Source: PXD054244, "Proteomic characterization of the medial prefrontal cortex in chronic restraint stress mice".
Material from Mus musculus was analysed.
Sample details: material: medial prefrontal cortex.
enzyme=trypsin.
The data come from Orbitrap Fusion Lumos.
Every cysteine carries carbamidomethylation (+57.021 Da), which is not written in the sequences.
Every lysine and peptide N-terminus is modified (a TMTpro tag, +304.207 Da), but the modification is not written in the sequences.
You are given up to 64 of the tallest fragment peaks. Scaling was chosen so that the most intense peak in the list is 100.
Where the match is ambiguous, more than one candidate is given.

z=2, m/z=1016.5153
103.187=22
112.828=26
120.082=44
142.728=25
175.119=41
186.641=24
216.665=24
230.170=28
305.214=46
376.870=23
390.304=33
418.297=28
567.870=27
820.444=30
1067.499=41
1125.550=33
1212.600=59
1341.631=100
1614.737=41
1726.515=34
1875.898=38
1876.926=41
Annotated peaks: 120.082 = immonium F; 175.119 = y1; 305.214 = tag ion; 390.304 = a1; 418.297 = b1; 820.444 = b5; 1067.499 = b7; 1125.550 = y9; 1212.600 = y10; 1341.631 = y11; 1614.737 = y14
Putative IDs:
1. LGTDESCFNMILATR (0.90)
Modifications: only the fixed ones
Monoisotopic mass: 2031.0090 Da
Error: +3.5 ppm
Share of listed intensity explained: 61%
Bonds covered: 6 of 14
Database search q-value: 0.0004
Protein match: Annexin A7 (Anxa7, Q07076)
Residues: 332-346
Taxon: Mus musculus
Observed mass: 2031.016 Da
Residues whose order the peaks leave open: G2-D4, F8-T14